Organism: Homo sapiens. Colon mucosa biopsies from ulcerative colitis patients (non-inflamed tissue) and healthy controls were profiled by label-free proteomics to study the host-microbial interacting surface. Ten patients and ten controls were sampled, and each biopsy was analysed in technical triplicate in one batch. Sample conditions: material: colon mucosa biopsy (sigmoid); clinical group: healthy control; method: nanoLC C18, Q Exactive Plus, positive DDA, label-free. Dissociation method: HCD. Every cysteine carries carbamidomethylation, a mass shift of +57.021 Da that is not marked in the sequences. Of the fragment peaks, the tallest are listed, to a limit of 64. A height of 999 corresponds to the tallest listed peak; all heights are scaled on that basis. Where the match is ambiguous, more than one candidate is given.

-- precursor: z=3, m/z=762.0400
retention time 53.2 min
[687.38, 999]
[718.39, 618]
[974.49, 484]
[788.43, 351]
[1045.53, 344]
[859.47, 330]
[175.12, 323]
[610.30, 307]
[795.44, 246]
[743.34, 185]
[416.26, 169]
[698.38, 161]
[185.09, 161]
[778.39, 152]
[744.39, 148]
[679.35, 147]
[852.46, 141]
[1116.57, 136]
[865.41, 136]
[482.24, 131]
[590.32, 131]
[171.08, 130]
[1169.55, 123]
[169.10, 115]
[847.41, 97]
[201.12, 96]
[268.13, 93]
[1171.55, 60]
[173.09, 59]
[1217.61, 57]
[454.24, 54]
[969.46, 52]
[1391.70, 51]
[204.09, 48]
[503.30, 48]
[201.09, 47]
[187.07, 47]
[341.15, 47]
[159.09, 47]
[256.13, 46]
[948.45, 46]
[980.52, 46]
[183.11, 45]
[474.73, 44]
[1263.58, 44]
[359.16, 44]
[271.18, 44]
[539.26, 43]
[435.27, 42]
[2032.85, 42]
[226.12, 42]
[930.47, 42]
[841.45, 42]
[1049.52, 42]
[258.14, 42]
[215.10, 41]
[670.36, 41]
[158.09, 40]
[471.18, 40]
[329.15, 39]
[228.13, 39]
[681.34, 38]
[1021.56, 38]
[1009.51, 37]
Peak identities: 175.12 y1 | 503.30 y5 | 590.32 y6 | 687.38 y7 | 788.43 y8 | 859.47 y9 | 974.49 y10 | 1045.53 y11 | 1116.57 y12 | 1217.61 y13 | 482.24 b5 | 539.26 b6 | 610.30 b7 | 778.39 b9 | 865.41 b10 | 158.09 y1-17 | 670.36 y7-17 | 841.45 y9-18 | 847.41 b10-18 | 948.45 b11-18 | 474.73 b11-18^2+ | 454.24 a5 | 169.10 internal-AP | 173.09 internal-TA | 183.11 internal-SL-18 | 185.09 internal-PS | 187.07 internal-AD | 201.12 internal-SL | 226.12 internal-GAP | 256.13 internal-PAS | 258.14 internal-GSL | 329.15 internal-AADA
Interpretation: GSSHLGAPASTTTAADATPSGSLAR
Probability correct: 90%
Modified residues: none | Mass error: -4.8 ppm | Protein: Coronin-1B (CORO1B, Q9BR76) | Taxon: Homo sapiens | Measured neutral mass: 2283.098 Da | Order taken from the database: G1-L5, P8-A9, G21-A24